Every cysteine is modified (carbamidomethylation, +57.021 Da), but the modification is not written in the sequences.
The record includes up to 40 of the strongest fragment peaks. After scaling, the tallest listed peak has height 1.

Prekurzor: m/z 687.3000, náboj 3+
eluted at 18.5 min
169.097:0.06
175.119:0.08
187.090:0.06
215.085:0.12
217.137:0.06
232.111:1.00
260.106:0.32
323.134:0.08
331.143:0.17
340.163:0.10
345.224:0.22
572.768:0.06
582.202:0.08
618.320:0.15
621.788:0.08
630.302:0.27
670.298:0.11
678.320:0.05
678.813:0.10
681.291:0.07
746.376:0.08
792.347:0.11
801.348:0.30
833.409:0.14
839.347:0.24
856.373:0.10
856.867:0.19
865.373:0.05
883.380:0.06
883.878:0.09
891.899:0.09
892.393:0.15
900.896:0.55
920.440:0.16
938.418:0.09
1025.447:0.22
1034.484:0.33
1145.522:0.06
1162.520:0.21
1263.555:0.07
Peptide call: CVAQGSGHTHSVGTVCCSR
Confidence: 0.99
Modifications: only the fixed ones | Formula: C79H130N30O29S3 | Calculated mass: 2058.8782 Da | Mass error: -0.0 ppm | From protein: Transducin beta-like protein 3 (TBL3, Q12788) | Observed mass: 2058.878 Da
Annotated peaks: {"175.119": "y1", "232.111": "a2", "260.106": "b2", "331.143": "b3", "792.347": "y15-H2O++", "801.348": "y15++", "839.347": "y7", "856.373": "y16-H2O++", "856.867": "y16-NH3++", "865.373": "y16++", "891.899": "y17-H2O++", "892.393": "y17-NH3++", "900.896": "y17++", "938.418": "y8", "1025.447": "y9", "1162.520": "y10", "1263.555": "y11"}

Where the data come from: The sample derives from Homo sapiens. Recorded for this sample: strain: LoVo. Spectra were acquired by HCD fragmentation.